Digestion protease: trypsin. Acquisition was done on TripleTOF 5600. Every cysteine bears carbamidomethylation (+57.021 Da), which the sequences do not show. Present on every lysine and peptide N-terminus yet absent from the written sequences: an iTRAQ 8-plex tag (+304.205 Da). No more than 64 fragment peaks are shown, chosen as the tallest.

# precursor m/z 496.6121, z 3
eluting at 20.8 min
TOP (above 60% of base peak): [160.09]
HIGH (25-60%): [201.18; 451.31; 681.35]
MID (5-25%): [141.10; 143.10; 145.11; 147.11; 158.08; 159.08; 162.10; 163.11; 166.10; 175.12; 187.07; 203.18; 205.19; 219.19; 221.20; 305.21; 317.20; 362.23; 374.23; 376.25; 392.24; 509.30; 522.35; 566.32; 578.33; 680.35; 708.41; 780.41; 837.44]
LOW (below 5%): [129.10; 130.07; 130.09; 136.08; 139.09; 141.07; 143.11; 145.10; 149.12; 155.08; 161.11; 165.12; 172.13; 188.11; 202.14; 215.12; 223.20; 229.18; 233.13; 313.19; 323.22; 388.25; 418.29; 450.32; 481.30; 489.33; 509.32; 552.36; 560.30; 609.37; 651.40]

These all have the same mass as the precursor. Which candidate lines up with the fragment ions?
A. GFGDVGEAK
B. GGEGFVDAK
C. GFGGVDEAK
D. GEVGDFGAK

Answer: A

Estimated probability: 99%
Matched peaks:
y1: 451.31
y2: 522.35
y3: 651.40
y4: 708.41
b1: 362.23
b2: 509.30
b3: 566.32
b4: 681.35
b5: 780.41
b6: 837.44
y3-H2O++: 317.20
a2: 481.30
whole tag: 305.21